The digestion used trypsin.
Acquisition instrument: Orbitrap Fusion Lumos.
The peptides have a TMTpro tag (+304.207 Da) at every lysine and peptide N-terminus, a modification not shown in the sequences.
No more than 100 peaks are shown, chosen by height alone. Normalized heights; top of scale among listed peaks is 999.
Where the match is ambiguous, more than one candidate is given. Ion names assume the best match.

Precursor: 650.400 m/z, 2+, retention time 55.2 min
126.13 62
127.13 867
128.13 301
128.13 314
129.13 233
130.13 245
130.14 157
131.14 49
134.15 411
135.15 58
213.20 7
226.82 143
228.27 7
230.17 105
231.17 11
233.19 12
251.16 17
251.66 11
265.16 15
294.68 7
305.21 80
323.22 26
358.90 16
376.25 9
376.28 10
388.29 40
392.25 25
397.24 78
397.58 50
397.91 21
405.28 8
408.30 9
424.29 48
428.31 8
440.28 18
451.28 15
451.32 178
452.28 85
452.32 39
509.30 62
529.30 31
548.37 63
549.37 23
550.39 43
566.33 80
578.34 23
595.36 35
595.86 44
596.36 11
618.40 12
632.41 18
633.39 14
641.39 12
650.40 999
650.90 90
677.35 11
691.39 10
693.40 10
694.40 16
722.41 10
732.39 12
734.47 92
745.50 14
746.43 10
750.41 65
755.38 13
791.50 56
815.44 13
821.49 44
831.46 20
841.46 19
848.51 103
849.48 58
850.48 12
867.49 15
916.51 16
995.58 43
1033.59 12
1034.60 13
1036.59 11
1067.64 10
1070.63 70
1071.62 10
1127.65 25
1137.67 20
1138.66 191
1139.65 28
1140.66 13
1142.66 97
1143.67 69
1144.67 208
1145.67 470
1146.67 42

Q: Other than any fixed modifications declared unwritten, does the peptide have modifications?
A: No reportable modification.

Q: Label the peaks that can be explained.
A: 451.32 = y1 +K, 550.39 = y2 +V, 734.47 = y4 +PS, 791.50 = y5 +G, 848.51 = y6 +G, 452.28 = b1 +F, 509.30 = b2 +G, 566.33 = b3 +G, 750.41 = b5 +PS, 849.48 = b6 +V, 732.39 = b5-H2O, 831.46 = b6-H2O, 424.29 = a1, 722.41 = a5, 821.49 = a6, 641.39 = p-H2O^2, 650.40 = p^2, 305.21 = whole tag, 126.13 = reporter, 127.13 = reporter, 128.13 = reporter, 128.13 = reporter, 129.13 = reporter, 130.13 = reporter, 130.14 = reporter, 131.14 = reporter, 134.15 = reporter, 135.15 = reporter, 452.32 = y1 iso1, 650.90 = p^2 iso1, 850.48 = b6 iso1

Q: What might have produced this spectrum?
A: FGGPSVK
Probability: 0.98

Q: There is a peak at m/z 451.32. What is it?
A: m/z 451.32 is labelled y1, which refers to the last residue (K), charge 1+.

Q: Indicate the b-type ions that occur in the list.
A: b1, b2, b3, b5 and b6.

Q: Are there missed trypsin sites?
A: No, none.